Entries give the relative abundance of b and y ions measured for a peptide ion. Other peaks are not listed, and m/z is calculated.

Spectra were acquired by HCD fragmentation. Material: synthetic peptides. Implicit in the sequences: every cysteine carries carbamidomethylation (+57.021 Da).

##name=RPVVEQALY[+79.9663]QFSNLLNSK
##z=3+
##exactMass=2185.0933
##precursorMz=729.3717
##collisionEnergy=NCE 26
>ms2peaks
147.113 -- 7 <y1+>
234.145 -- 23 <y2+>
348.188 -- 36 <y3+>
390.722 -- 35 <b7++>
447.264 -- 12 <b8++>
461.272 -- 36 <y4+>
568.779 -- 46 <b9++>
581.341 -- 11 <b5+>
632.808 -- 38 <b10++>
647.297 -- 8 <y10++>
688.399 -- 25 <y6+>
703.839 -- 20 <y11++>
706.342 -- 46 <b11++>
709.399 -- 32 <b6+>
749.858 -- 8 <b12++>
775.431 -- 96 <y7+>
780.436 -- 100 <b7+>
806.880 -- 12 <b13++>
863.422 -- 51 <b14++>
893.520 -- 85 <b8+>
919.964 -- 9 <b15++>
922.499 -- 60 <y8+>
1050.558 -- 42 <y9+>
1136.550 -- 31 <b9+>
1264.609 -- 20 <b10+>
1293.588 -- 54 <y10+>
//

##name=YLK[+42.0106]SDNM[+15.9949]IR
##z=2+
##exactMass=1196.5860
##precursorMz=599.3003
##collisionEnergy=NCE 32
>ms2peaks
175.119 -- 21 <y1+>
277.155 -- 23 <b2+>
288.203 -- 3 <y2+>
435.238 -- 5 <y3+>
447.260 -- 33 <b3+>
461.227 -- 37 <y7++>
517.769 -- 15 <y8++>
549.281 -- 16 <y4+>
664.308 -- 18 <y5+>
751.340 -- 100 <y6+>
921.446 -- 69 <y7+>
//

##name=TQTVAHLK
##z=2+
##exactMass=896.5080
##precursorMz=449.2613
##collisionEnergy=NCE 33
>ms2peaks
147.113 -- 34 <y1+>
230.114 -- 45 <b2+>
260.197 -- 22 <y2+>
331.161 -- 7 <b3+>
397.256 -- 32 <y3+>
398.737 -- 2 <y7++>
468.293 -- 39 <y4+>
567.361 -- 24 <y5+>
638.326 -- 2 <b6+>
668.409 -- 100 <y6+>
751.410 -- 2 <b7+>
796.468 -- 2 <y7+>
//

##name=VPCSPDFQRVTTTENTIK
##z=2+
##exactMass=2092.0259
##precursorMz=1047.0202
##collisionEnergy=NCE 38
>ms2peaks
147.113 -- 100 <y1+>
197.128 -- 49 <b2+>
260.197 -- 51 <y2+>
357.159 -- 61 <b3+>
361.245 -- 37 <y3+>
444.191 -- 40 <b4+>
475.287 -- 47 <y4+>
604.330 -- 14 <y5+>
656.271 -- 9 <b6+>
705.378 -- 11 <y6+>
719.388 -- 10 <y12++>
806.425 -- 7 <y7+>
809.880 -- 9 <b14++>
825.428 -- 9 <y14++>
866.902 -- 10 <b15++>
907.473 -- 10 <y8+>
997.486 -- 48 <y17++>
1087.499 -- 33 <b9+>
1437.770 -- 11 <y12+>
1649.849 -- 9 <y14+>
//

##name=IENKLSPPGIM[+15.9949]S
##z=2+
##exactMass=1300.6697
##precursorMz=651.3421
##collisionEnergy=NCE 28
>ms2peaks
243.134 -- 14 <b2+>
253.085 -- 46 <y2+>
357.177 -- 5 <b3+>
366.169 -- 3 <y3+>
423.191 -- 2 <y4+>
468.761 -- 6 <b9++>
485.272 -- 7 <b4+>
520.244 -- 16 <y5+>
525.303 -- 8 <b10++>
530.279 -- 2 <y10++>
598.356 -- 11 <b5+>
598.821 -- 8 <b11++>
617.296 -- 100 <y6+>
685.388 -- 53 <b6+>
704.328 -- 9 <y7+>
782.441 -- 6 <b7+>
879.493 -- 2 <b8+>
936.515 -- 12 <b9+>
945.507 -- 2 <y9+>
1049.599 -- 23 <b10+>
1059.550 -- 8 <y10+>
1188.593 -- 2 <y11+>
//

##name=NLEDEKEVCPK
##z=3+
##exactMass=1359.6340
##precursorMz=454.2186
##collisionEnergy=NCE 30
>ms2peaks
147.113 -- 17 <y1+>
228.134 -- 2 <b2+>
244.166 -- 100 <y2+>
252.136 -- 2 <y4++>
365.174 -- 2 <b6++>
380.705 -- 7 <y6++>
404.196 -- 79 <y3+>
445.226 -- 10 <y7++>
479.230 -- 2 <b8++>
502.740 -- 27 <y8++>
503.265 -- 80 <y4+>
559.245 -- 7 <b9++>
567.261 -- 29 <y9++>
623.803 -- 25 <y10++>
632.307 -- 100 <y5+>
729.341 -- 4 <b6+>
760.402 -- 6 <y6+>
858.384 -- 5 <b7+>
1004.472 -- 7 <y8+>
//

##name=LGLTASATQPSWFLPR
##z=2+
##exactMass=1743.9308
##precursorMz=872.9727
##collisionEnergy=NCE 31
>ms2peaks
171.113 -- 7 <b2+>
175.119 -- 9 <y1+>
272.172 -- 33 <y2+>
284.197 -- 7 <b3+>
385.256 -- 19 <y3+>
456.282 -- 7 <b5+>
532.324 -- 10 <y4+>
543.314 -- 2 <b6+>
566.301 -- 1 <y9++>
715.398 -- 4 <b8+>
718.404 -- 4 <y5+>
805.436 -- 6 <y6+>
843.457 -- 5 <b9+>
902.488 -- 100 <y7+>
1030.547 -- 21 <y8+>
1131.595 -- 38 <y9+>
1202.632 -- 20 <y10+>
1289.664 -- 38 <y11+>
1360.701 -- 16 <y12+>
1461.749 -- 6 <y13+>
//

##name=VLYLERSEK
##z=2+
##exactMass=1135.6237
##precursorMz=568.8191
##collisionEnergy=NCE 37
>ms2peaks
147.113 -- 11 <y1+>
213.160 -- 31 <b2+>
363.187 -- 3 <y3+>
376.223 -- 3 <b3+>
381.211 -- 2 <y6++>
462.743 -- 16 <y7++>
519.289 -- 17 <y4+>
648.331 -- 24 <y5+>
761.415 -- 49 <y6+>
924.479 -- 100 <y7+>
990.525 -- 3 <b8+>
1037.563 -- 18 <y8+>
//

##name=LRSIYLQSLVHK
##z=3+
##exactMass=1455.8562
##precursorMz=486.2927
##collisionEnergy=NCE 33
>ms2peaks
147.113 -- 9 <y1+>
248.666 -- 2 <y4++>
270.192 -- 2 <b2+>
284.172 -- 40 <y2+>
292.182 -- 3 <y5++>
317.190 -- 2 <b5++>
356.211 -- 2 <y6++>
357.224 -- 5 <b3+>
373.732 -- 2 <b6++>
383.240 -- 14 <y3+>
412.753 -- 2 <y7++>
437.761 -- 1 <b7++>
470.309 -- 47 <b4+>
481.277 -- 1 <b8++>
496.324 -- 8 <y4+>
583.356 -- 43 <y5+>
633.372 -- 100 <b5+>
711.415 -- 18 <y6+>
746.456 -- 30 <b6+>
824.499 -- 5 <y7+>
874.515 -- 4 <b7+>
961.547 -- 1 <b8+>
1173.699 -- 1 <b10+>
//

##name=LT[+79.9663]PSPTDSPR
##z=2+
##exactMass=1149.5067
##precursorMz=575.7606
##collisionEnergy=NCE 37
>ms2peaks
175.119 -- 6 <y1+>
272.172 -- 6 <y2+>
295.105 -- 10 <b2+>
336.669 -- 46 <y6++>
359.204 -- 38 <y3+>
380.185 -- 3 <y7++>
428.712 -- 5 <y8++>
474.231 -- 10 <y4+>
575.278 -- 22 <y5+>
672.331 -- 100 <y6+>
759.363 -- 66 <y7+>
856.416 -- 72 <y8+>
//

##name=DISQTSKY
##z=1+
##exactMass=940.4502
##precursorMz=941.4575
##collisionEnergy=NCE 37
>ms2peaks
229.118 -- 100 <b2+>
310.176 -- 51 <y2+>
316.150 -- 25 <b3+>
397.208 -- 25 <y3+>
444.209 -- 4 <b4+>
498.256 -- 21 <y4+>
545.257 -- 10 <b5+>
626.314 -- 2 <y5+>
713.346 -- 10 <y6+>
826.430 -- 2 <y7+>
//

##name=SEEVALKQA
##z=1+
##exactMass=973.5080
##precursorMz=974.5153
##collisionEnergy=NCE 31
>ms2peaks
217.082 -- 38 <b2+>
218.114 -- 32 <y2+>
346.124 -- 83 <b3+>
346.208 -- 60 <y3+>
445.193 -- 65 <b4+>
459.293 -- 28 <y4+>
516.230 -- 100 <b5+>
629.314 -- 30 <b6+>
885.468 -- 42 <b8+>
//

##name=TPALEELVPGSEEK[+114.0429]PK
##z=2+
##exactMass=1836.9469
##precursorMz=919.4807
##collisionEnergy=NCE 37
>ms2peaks
147.113 -- 4 <y1+>
199.108 -- 20 <b2+>
244.166 -- 15 <y2+>
270.145 -- 46 <b3+>
383.229 -- 16 <b4+>
486.303 -- 19 <y3+>
512.271 -- 16 <b5+>
615.346 -- 7 <y4+>
641.314 -- 28 <b6+>
744.389 -- 4 <y5+>
754.398 -- 11 <b7+>
888.442 -- 7 <y7+>
985.495 -- 100 <y8+>
1084.563 -- 15 <y9+>
1197.647 -- 6 <y10+>
1326.690 -- 6 <y11+>
//